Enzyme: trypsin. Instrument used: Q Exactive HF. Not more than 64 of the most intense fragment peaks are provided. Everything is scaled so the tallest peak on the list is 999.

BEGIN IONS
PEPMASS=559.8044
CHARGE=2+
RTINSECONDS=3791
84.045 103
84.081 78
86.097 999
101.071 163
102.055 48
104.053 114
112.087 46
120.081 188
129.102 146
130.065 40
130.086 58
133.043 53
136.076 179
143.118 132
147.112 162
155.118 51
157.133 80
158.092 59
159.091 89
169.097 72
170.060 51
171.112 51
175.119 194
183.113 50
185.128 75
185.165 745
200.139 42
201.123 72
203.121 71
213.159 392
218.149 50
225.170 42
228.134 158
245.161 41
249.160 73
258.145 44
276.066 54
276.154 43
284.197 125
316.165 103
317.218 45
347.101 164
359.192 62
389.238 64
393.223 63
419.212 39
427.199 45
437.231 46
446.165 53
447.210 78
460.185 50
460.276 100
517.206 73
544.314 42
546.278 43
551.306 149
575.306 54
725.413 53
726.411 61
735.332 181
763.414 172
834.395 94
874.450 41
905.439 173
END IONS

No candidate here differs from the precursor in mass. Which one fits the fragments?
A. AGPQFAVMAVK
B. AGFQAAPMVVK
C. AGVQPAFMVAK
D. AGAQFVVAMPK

AGVQPAFMVAK (C). Ion types: b and y; matched: 2 for A, 2 for B, 5 for C and 1 for D.

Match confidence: good
Peak assignments: 120.081 is imm F, 763.414 is y7, 101.071 is a2, 147.112 is y1, 228.134 is b3, 129.102 is y1-H2O, 104.053 is imm M, 84.045 is imm Q-NH3, 84.081 is imm K-NH3, 201.123 is y2-NH3, 130.086 is y1-NH3, 218.149 is y2, 317.218 is y3, 200.139 is a3, 874.450 is y8-NH3
Looks chimeric with: VLAVC(+57.02)DALEK [z=2] - 213.159 is b2, 276.154 is y2, 284.197 is b3, 389.238 is y3, 460.276 is y4, 575.306 is y5, 735.332 is y6, 905.439 is y8